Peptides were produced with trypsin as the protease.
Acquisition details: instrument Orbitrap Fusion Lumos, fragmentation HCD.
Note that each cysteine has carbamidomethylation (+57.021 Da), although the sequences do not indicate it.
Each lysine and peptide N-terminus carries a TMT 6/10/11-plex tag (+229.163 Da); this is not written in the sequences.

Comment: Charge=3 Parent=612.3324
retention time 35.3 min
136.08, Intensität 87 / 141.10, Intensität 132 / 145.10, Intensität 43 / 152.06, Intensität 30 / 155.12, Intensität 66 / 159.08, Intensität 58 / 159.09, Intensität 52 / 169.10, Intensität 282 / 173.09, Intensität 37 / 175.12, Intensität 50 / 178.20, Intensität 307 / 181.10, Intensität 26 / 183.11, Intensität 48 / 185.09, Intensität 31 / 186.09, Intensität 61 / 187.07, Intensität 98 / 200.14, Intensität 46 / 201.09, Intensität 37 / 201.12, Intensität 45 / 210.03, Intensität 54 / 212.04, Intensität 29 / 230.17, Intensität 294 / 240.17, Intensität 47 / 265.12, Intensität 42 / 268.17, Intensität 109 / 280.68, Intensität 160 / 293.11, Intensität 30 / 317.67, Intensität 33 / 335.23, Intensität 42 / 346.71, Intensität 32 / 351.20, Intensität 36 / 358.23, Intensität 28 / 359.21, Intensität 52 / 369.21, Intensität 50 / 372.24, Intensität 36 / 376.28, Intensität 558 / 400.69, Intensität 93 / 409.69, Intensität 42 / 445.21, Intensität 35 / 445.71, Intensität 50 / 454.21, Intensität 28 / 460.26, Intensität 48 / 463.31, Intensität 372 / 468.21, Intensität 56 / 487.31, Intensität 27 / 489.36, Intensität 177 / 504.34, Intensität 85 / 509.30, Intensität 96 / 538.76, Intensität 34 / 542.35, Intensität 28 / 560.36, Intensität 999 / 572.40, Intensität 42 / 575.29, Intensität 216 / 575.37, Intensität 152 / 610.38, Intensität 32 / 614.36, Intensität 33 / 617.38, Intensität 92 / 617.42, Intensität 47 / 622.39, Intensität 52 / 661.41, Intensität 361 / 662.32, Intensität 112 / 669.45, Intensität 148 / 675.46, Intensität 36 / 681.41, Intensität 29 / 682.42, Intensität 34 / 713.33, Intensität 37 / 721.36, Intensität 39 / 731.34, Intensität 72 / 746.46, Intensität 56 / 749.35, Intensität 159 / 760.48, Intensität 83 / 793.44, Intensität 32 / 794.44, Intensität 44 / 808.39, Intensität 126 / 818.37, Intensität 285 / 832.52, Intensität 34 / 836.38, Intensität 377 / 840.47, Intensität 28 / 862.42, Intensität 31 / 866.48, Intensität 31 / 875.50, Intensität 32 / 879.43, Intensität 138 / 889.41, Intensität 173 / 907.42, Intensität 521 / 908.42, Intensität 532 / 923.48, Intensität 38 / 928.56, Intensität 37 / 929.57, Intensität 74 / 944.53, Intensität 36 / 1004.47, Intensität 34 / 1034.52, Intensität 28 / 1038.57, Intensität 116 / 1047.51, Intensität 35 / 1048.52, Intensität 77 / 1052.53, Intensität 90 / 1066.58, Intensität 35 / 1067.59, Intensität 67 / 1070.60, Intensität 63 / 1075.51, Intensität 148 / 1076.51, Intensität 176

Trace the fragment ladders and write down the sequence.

Converting the precursor at m/z 612.3324 (3+) to neutral mass gives 1833.975 Da.

y ions read from the C-terminal end; the starting point is water plus a proton (19.018):
y1 376.28: +357.26 = K(+229.16)
y2 463.31: +87.03 = S
y3 560.36: +97.05 = P
y4 661.41: +101.05 = T
y5 760.48: +99.07 = V
y7 928.56: +168.08 = possibly A + P (order not shown)
Final y -> MH+: 906.42 = residues left unassigned

b series | from N-terminus | start H+ (1.007):
b1 359.21: +358.20 = E with the terminal +229.16
b2 460.26: +101.05 = T
b3 575.29: +115.03 = D
b4 662.32: +87.03 = S
b5 749.35: +87.03 = S
b6 836.38: +87.03 = S
b7 907.42: +71.04 = A
b8 1004.47: +97.05 = P
b9 1075.51: +71.04 = A

Spectrum assigned to ETDSSSAPAVTPSK (calc. 1833.973 Da).

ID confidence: 0.99
Peak identities:
376.28	y1 +K
463.31	y2 +S
560.36	y3 +P
280.68	y3(2+)
661.41	y4 +T
760.48	y5 +V
928.56	y7 +PA
359.21	b1 +E
460.26	b2 +T
575.29	b3 +D
662.32	b4 +S
749.35	b5 +S
836.38	b6 +S
907.42	b7 +A
1004.47	b8 +P
1075.51	b9 +A
542.35	y3-18
731.34	b5-18
818.37	b6-18
889.41	b7-18
721.36	a5
808.39	a6
879.43	a7
1047.51	a9
141.10	internal-AP-28
159.08	internal-SA
169.10	internal-AP
183.11	internal-VT-18
185.09	internal-PS
201.12	internal-VT
268.17	internal-PAV
369.21	internal-PAVT
230.17	intact tag
908.42	b7 M+1
1076.51	b9 M+1